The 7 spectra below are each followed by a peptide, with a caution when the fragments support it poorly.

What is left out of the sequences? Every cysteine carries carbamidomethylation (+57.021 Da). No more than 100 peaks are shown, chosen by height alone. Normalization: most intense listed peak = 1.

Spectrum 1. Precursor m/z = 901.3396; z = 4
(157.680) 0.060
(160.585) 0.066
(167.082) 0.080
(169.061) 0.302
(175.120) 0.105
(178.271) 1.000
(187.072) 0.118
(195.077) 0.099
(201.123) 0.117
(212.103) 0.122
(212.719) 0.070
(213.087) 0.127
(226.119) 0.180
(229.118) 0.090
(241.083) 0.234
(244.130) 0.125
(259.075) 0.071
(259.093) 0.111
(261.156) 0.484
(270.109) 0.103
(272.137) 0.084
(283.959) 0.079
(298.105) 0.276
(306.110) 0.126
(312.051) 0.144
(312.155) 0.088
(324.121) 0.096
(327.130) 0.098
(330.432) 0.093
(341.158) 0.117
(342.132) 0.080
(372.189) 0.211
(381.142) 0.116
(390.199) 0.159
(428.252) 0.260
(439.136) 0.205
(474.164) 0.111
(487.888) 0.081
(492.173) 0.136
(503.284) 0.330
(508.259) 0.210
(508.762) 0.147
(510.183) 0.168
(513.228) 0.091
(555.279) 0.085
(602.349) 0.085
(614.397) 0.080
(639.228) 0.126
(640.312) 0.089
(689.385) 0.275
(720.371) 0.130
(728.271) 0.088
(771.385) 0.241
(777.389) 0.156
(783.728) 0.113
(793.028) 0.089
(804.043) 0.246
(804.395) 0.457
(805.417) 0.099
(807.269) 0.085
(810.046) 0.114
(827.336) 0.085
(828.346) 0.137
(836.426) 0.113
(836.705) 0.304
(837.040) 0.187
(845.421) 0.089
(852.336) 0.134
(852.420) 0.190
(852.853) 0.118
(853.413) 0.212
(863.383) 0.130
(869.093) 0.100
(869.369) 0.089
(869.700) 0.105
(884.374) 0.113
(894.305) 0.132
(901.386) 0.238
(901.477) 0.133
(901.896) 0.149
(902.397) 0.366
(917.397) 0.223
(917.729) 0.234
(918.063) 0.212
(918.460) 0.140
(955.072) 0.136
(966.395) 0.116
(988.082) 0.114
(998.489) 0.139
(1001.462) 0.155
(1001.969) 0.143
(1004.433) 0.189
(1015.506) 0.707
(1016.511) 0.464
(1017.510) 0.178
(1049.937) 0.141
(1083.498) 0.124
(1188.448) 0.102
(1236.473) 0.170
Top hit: none found

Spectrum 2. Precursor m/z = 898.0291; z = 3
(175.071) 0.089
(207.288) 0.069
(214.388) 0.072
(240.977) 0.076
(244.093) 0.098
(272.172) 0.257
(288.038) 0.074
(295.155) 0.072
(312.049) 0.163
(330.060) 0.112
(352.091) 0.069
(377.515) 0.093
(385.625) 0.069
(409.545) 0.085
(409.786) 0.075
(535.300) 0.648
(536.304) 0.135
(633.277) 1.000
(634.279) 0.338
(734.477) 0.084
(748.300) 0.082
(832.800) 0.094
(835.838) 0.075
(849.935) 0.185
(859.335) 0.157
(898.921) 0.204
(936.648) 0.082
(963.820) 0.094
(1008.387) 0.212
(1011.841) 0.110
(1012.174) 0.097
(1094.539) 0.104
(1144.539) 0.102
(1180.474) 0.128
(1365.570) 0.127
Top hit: no confident match

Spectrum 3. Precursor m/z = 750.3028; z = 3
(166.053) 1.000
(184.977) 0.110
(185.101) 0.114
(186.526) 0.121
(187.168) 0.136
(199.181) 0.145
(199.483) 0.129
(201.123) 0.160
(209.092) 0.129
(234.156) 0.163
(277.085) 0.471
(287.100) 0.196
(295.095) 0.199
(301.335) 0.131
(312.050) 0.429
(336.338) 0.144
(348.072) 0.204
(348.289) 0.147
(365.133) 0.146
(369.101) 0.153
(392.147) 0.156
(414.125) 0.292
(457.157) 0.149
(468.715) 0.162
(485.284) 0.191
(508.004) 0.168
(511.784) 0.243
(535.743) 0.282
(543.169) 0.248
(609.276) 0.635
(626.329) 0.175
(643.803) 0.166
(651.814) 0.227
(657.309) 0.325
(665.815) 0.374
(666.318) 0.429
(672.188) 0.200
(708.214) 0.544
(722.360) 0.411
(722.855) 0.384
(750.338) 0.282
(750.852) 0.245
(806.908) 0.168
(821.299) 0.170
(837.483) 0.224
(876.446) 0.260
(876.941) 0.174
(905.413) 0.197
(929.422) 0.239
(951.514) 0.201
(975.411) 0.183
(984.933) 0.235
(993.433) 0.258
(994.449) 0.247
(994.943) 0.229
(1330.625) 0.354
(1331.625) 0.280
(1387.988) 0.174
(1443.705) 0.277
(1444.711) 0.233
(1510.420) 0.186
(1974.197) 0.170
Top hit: unknown

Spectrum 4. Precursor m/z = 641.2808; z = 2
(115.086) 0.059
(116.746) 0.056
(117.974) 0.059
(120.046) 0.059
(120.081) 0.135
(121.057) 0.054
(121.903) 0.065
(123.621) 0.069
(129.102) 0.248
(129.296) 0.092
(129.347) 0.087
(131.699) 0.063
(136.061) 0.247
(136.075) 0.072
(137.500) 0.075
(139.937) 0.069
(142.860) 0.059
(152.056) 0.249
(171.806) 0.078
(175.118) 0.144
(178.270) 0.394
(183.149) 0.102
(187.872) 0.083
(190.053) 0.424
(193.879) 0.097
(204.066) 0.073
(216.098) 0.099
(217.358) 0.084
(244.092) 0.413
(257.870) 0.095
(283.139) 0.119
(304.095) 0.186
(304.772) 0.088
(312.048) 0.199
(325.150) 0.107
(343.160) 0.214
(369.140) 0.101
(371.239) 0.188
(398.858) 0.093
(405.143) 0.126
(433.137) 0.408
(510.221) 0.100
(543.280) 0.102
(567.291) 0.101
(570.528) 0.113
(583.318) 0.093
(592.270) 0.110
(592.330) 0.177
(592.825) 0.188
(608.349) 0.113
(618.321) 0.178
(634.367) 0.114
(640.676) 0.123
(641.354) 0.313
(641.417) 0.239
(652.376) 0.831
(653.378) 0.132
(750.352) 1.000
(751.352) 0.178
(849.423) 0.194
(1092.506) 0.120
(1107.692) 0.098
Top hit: [Acetyl]-M[Oxidation]NEVPTT[Phospho]PVR 85%; [Acetyl]-M[Oxidation]NEVPT[Phospho]TPVR 15%
Elemental formula: C50H85N14O21PS | Mass error: -0.1 ppm | Backbone bonds with an ion: 6 of 9
Matched peaks (top candidate): 175.12 y1, 190.05 b1, 304.10 b2, 325.15 int. NEV-H2O, 343.16 int. NEV, 369.14 b3-CH4SO, 371.24 y3, 405.14 a3, 433.14 b3, 652.38 y6-H3PO4, 653.38 y6-H3PO4+i, 750.35 y6, 751.35 y6+i, 849.42 y7, 1092.51 y9

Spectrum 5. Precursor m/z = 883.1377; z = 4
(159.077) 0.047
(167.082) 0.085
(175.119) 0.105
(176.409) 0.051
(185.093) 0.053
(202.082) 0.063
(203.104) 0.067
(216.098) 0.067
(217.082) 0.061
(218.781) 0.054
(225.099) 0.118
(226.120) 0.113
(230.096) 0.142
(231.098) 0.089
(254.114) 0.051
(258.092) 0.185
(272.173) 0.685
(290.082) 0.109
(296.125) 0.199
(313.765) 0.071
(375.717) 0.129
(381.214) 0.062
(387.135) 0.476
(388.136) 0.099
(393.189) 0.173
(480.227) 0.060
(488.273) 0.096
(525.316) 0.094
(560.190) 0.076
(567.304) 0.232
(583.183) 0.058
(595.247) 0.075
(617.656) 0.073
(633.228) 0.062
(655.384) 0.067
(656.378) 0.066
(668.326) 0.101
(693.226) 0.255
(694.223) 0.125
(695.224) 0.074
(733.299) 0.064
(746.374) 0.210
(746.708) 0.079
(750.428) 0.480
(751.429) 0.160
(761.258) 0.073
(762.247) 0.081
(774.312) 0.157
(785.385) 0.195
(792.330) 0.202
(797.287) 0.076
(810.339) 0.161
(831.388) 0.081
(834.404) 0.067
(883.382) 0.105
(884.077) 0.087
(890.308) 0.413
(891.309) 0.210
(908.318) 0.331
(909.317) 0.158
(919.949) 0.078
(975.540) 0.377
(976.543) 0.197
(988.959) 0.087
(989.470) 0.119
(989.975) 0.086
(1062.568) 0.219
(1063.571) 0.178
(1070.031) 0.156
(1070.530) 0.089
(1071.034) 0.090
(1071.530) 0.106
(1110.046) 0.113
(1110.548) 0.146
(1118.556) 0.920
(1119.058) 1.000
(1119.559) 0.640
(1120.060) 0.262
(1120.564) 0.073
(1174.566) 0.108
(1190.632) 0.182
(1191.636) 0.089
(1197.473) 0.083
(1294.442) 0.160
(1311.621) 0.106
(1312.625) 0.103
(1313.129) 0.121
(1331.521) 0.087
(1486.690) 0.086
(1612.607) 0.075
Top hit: unassigned

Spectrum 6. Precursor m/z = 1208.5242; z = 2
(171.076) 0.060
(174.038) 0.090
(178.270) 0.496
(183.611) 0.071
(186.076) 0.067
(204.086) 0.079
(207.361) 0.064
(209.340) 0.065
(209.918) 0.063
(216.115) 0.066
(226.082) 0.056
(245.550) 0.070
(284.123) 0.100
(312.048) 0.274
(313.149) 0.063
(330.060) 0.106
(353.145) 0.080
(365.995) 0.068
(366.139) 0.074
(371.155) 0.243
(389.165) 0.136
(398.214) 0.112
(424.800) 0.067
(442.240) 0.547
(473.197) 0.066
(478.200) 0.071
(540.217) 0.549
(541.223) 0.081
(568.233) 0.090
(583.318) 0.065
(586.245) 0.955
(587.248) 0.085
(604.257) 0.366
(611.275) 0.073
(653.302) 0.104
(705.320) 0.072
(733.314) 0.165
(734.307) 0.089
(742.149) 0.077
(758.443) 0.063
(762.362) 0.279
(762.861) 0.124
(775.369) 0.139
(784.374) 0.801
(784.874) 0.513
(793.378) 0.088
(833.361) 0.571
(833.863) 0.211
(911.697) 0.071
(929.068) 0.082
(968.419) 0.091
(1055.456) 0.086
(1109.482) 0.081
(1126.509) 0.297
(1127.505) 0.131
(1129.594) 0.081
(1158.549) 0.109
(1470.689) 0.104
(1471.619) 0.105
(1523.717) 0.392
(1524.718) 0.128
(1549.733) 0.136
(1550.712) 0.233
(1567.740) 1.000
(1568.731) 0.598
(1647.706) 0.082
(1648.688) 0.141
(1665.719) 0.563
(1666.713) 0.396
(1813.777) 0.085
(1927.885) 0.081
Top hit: no confident match

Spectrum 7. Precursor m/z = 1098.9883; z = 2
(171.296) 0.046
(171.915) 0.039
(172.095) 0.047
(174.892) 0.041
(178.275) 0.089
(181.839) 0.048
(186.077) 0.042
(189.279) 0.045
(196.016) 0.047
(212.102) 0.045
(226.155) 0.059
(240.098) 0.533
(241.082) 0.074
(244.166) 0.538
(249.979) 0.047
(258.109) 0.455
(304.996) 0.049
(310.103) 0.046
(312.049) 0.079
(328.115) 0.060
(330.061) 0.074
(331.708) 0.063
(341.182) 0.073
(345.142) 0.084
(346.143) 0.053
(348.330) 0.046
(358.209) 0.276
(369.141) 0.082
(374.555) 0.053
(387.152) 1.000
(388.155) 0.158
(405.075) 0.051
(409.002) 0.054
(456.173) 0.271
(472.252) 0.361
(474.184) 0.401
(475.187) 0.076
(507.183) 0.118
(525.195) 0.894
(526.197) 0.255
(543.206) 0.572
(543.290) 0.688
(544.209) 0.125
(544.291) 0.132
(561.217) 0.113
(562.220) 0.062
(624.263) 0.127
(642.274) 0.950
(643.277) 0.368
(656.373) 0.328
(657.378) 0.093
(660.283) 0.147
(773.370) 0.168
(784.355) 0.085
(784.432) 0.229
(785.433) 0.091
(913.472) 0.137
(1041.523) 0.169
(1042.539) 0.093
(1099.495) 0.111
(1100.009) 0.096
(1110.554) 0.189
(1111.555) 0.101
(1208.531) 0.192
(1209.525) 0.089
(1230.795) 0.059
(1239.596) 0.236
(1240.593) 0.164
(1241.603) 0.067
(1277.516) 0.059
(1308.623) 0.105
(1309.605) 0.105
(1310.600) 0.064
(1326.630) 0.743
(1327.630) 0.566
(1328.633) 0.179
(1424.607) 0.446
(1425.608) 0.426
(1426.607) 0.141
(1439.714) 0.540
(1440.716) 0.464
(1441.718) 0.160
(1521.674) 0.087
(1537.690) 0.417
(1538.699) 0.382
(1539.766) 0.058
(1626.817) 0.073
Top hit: [Acetyl]-SQESSVLSES[Phospho]QEQLANNPK 99%
Elemental formula: C86H142N25O40P | Mass error: +1.7 ppm | Backbone bonds with an ion: 14 of 18
Matched peaks: 212.10 int. NP, 226.16 y2-H2O, 240.10 b2-H2O, 241.08 b2-NH3, 244.17 y2, 258.11 b2, 341.18 y3-NH3, 345.14 int. QES, 358.21 y3, 369.14 b3-H2O, 387.15 b3, 388.16 b3+i, 456.17 b4-H2O, 472.25 y4, 474.18 b4, 475.19 b4+i, 543.21 b5-H2O, 543.29 y5, 544.21 b5-H2O+i, 544.29 y5+i, 561.22 b5, 562.22 b5+i, 642.27 b6-H2O, 643.28 b6-H2O+i, 656.37 y6, 657.38 y6+i, 660.28 b6, 773.37 b7, 784.43 y7, 785.43 y7+i, 913.47 y8, 1110.55 y10-H3PO4, 1111.56 y10-H3PO4+i, 1208.53 y10, 1209.53 y10+i, 1239.60 y11-H3PO4, 1240.59 y11-H3PO4+i, 1241.60 y11-H3PO4+2i, 1326.63 y12-H3PO4, 1327.63 y12-H3PO4+i, 1328.63 y12-H3PO4+2i, 1424.61 y12, 1425.61 y12+i, 1426.61 y12+2i, 1439.71 y13-H3PO4, 1440.72 y13-H3PO4+i, 1441.72 y13-H3PO4+2i, 1537.69 y13, 1538.70 y13+i

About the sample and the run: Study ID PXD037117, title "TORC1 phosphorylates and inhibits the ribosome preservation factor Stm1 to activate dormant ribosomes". The study's record names Saccharomyces cerevisiae and Homo sapiens. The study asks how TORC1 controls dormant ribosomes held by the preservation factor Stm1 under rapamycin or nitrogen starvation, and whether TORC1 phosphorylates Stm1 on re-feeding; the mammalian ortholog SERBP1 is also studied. Data acquired on Orbitrap Fusion Lumos.